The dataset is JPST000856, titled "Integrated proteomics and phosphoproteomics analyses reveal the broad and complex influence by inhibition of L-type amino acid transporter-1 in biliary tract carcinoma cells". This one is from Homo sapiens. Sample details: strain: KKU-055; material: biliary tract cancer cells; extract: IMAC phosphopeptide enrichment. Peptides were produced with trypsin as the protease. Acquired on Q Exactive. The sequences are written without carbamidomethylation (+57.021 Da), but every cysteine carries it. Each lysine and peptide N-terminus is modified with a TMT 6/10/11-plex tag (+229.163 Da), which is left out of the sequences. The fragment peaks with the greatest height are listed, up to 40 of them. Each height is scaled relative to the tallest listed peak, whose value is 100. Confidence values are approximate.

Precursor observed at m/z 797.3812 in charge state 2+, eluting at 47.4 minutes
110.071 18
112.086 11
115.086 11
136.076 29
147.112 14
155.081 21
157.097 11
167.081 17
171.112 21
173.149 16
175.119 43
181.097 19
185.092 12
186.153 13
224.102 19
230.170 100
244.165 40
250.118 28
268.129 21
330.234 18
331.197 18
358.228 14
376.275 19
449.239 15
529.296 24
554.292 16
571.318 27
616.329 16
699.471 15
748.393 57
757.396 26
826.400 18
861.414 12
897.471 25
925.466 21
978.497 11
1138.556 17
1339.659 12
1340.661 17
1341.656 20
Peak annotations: y_1 +R 175.119; y_5 571.318; b_1 +Q 358.228; b_4 +GGG 529.296; y_5-17 554.292; y_14-98 1138.556; b_9-98 826.400; b_10-98 925.466; a_1 330.234; precursor-98^2+ 748.393; immonium R-17 112.086; whole tag 230.170
Best candidate: QGGGGGGGS(ph)VPGIER (high, 90%)
Elemental formula: C59[13C]4H106N20[15N]O25P
Cleavages seen: 4 of 14
Protein match: Heterogeneous nuclear ribonucleoprotein M (HNRNPM, P52272)
Species: Homo sapiens